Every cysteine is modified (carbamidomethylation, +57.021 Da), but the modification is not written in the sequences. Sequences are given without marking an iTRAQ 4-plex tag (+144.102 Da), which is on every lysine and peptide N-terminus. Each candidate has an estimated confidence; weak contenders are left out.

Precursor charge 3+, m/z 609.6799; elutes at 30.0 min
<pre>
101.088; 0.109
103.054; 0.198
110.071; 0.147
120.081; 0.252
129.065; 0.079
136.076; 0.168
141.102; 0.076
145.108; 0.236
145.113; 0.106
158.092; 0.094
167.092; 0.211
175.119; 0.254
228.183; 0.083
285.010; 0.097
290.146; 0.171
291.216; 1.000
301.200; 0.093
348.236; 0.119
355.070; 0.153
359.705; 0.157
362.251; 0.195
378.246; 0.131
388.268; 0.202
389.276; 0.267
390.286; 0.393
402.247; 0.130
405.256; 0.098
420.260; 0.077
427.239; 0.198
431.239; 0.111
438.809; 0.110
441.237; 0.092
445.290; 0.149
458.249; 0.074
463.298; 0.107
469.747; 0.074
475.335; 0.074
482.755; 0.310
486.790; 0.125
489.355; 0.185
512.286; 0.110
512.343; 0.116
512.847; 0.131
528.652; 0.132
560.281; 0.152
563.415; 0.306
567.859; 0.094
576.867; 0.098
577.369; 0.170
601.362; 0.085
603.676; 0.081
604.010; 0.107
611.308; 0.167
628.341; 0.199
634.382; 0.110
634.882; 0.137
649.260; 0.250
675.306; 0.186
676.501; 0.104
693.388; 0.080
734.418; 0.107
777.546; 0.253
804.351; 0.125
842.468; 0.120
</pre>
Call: TNAEN(deam)EFVTIKK, 0.99
Error: +1.5 ppm
Intensity explained: 40%
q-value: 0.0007
Source protein: Keratin, type II cytoskeletal 1 (KRT1, P04264)
Precursor neutral mass: 1826.018 Da
Assignments: 291.216 y1, 563.415 y2, 676.501 y3, 777.546 y4, 389.276 y4++, 438.809 y5++, 512.343 y6++, 576.867 y7++, 634.382 y8++, 734.418 y10++, 431.239 b3, 560.281 b4, 675.306 b5, 804.351 b6, 567.859 y7-H2O++, 603.676 precursor-H2O+++, 604.010 precursor-NH3+++, 120.081 imm(F), 145.108 whole tag, 512.847 y6++ iso1, 634.882 y8++ iso1

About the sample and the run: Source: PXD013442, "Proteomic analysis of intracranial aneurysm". Source organism: Homo sapiens. Sample conditions: material: brain vessel tissue; groups in itraq mix: control and three intracranial aneurysm subgroups (pooled). The protein sample was treated with trypsin for digestion. Fragmentation by HCD; spectra measured on LTQ Orbitrap.